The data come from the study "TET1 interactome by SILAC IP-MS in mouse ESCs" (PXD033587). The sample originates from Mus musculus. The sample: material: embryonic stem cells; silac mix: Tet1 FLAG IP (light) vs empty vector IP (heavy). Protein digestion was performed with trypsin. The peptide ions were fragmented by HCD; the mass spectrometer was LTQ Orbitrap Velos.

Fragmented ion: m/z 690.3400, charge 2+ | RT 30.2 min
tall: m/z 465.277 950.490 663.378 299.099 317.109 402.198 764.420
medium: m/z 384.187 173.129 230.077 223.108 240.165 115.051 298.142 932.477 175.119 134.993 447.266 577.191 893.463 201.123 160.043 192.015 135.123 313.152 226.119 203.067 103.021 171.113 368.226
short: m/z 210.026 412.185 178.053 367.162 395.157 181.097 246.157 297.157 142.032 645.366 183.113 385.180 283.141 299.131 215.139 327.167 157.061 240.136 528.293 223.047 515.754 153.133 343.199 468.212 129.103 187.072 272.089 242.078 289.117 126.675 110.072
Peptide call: GGDSIGETPTPGASK[Label:13C(6)]
Estimated confidence: high, 99%
Elemental formula: C50[13C]6H92N16O24
Monoisotopic mass: 1378.6672 Da
Precursor mass error: -1.2 ppm
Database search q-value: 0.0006
Protein's organism: Mus musculus
Measured neutral mass: 1378.665 Da
Order not fixed by the main ion series: P9-T10, G12-A13
Peaks accounted for:
153.133,y1
240.165,y2
368.226,y4
465.277,y5
663.378,y7
764.420,y8
893.463,y9
950.490,y10
115.051,b2
230.077,b3
317.109,b4
135.123,y1-H2O
447.266,y5-H2O
645.366,y7-H2O
932.477,y10-H2O
299.099,b4-H2O
412.185,b5-H2O
289.117,a4
171.113,IG internal
173.129,SI-CO internal
183.113,SI-H2O internal
187.072,GE internal
201.123,SI internal
203.067,DS internal
226.119,PGA internal
313.152,PGAS internal
327.167,TPGA internal